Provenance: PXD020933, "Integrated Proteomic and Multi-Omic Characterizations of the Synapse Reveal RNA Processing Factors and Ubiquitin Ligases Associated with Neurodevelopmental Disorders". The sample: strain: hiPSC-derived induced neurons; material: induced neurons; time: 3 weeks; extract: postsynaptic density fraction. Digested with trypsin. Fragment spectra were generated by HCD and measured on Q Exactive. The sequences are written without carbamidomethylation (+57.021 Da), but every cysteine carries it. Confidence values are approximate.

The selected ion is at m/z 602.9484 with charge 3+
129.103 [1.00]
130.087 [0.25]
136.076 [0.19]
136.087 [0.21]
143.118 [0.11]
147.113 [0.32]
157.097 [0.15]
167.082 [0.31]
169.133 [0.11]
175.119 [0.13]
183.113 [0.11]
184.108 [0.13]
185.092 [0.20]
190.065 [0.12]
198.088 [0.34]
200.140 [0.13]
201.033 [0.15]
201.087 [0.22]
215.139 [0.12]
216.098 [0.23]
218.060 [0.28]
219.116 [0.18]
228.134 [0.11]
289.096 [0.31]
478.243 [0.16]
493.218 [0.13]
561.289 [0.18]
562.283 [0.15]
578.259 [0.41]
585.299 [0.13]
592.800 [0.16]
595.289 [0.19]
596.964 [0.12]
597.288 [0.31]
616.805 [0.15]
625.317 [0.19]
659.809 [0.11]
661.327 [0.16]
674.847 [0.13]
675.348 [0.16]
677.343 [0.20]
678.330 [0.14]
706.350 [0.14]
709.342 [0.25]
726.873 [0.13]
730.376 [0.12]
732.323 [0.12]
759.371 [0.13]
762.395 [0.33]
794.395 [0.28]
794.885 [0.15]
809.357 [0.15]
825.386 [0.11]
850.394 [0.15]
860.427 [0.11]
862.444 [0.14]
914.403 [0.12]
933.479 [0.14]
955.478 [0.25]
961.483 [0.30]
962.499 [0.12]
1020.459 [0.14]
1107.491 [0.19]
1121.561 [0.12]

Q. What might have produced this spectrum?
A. [-17.0265]-QM[+15.9949]AEVQSTAGVKPSCSK [very likely]

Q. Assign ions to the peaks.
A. 129.103 [y1-H2O]; 578.259 [y5]; 147.113 [y1]; 130.087 [y1-NH3]; 625.317 [y12++]; 561.289 [y11++]; 675.348 [y13++ iso1]; 616.805 [y12-NH3++]; 706.350 [y6]; 862.444 [y8]; 933.479 [y9]; 674.847 [y13++]; 1121.561 [y11]

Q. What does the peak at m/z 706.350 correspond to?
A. Peak m/z 706.350 -> y6: the last 6 residues (KPSCSK), charge 1+.

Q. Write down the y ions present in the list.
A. y1, y5, y6, y8, y9, y11, y12 and y13.

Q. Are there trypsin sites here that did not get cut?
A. None were missed.